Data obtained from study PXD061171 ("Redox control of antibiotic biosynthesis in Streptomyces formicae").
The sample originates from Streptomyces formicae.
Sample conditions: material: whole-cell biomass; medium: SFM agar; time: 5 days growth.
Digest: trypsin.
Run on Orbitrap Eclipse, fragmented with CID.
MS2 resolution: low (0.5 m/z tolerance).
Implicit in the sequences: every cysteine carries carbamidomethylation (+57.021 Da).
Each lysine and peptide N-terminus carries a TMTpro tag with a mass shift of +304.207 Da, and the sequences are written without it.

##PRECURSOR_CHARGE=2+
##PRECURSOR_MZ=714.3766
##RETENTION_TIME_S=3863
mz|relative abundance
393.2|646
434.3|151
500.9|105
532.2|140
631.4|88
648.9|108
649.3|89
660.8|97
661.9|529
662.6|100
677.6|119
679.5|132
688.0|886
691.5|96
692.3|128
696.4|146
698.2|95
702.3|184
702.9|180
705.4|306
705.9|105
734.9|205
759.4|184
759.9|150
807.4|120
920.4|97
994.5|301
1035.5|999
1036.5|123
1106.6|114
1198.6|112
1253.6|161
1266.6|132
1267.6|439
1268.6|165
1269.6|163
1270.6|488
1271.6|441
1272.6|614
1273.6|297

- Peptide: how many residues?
  Peptide length = 10 residues.

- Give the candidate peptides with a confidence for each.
  ETSNALDAFR (0.98)

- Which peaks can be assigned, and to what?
  393.2  y3
692.3  y6
994.5  y9
434.3  b1
807.4  b5
920.4  b6
1035.5  b7
1106.6  b8
1253.6  b9
705.4  prec-H2O++
1036.5  b7 M+1

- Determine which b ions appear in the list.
  b1, b5, b6, b7, b8 and b9.

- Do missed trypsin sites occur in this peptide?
  Missed sites: 0.

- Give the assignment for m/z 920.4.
  m/z 920.4 is assigned as b6, that is, the first 6 residues (ETSNAL), charge 1+.